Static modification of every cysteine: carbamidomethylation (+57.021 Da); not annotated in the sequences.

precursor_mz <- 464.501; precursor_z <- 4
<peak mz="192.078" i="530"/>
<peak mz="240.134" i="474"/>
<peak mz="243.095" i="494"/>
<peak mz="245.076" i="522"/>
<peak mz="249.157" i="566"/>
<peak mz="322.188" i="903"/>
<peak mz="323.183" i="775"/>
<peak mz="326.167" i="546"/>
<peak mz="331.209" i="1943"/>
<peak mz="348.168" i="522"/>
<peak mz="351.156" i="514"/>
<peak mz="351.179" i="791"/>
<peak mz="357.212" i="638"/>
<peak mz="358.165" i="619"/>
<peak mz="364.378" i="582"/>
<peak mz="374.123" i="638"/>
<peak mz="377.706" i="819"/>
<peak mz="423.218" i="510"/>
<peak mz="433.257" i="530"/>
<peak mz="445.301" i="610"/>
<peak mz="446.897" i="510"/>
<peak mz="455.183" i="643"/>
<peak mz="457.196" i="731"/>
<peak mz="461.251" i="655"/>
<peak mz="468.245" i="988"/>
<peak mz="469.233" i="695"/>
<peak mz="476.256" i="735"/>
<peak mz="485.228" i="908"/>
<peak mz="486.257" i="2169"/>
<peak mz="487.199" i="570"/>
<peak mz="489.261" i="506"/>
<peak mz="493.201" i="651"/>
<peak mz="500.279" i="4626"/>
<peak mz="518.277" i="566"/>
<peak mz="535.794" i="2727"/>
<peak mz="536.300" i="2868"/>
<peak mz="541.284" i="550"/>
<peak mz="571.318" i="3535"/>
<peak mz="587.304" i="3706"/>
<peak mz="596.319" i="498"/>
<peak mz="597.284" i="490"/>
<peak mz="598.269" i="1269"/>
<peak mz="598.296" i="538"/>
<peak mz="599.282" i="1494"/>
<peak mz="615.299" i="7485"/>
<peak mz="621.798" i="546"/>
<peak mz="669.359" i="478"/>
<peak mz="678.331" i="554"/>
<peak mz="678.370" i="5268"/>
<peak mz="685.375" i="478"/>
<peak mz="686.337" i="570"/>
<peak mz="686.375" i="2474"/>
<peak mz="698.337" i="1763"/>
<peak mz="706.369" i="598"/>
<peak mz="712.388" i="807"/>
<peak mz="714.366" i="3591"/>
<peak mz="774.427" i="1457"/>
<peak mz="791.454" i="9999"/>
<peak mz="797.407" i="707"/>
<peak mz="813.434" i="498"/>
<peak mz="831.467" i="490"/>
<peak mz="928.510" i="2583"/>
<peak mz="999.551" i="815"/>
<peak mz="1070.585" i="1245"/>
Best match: KLDEEVAAAHLD(-18.01)HLGVR
Chance of being right: 0.85
Lower-ranked matches: none found
Modified residues: dehydration on D12
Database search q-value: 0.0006
Measured neutral mass: 1853.975 Da
Stretches of unproven order: K1-D3, D12-L14, G15-R17
Peak annotations:
245.08: int. DE
322.19: int. AHL
331.21: y3
348.17: int. HLD(-18.01)
351.18: int. AAAH
357.21: b3
358.17: int. LDE
374.12: int. DEE
461.25: int. LD(-18.01)HL
468.25: b4-18
469.23: b4-17
485.23: int. HLD(-18.01)H
486.26: b4
500.28: y9^2
535.79: y10^2
536.30: y10^2 M+1
571.32: y11^2
587.30: a5
597.28: b5-18
598.27: b5-17
615.30: b5
678.37: y6
685.38: y13^2
686.38: a6
714.37: b6
774.43: y7-17
791.45: y7
928.51: y8
999.55: y9
1070.59: y10

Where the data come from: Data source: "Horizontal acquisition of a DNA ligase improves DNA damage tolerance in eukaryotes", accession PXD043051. The sample was taken from Adineta vaga. Recorded for this sample: material: whole animal soluble protein extract. Peptides were produced with trypsin as the protease. Spectrometer: timsTOF Pro.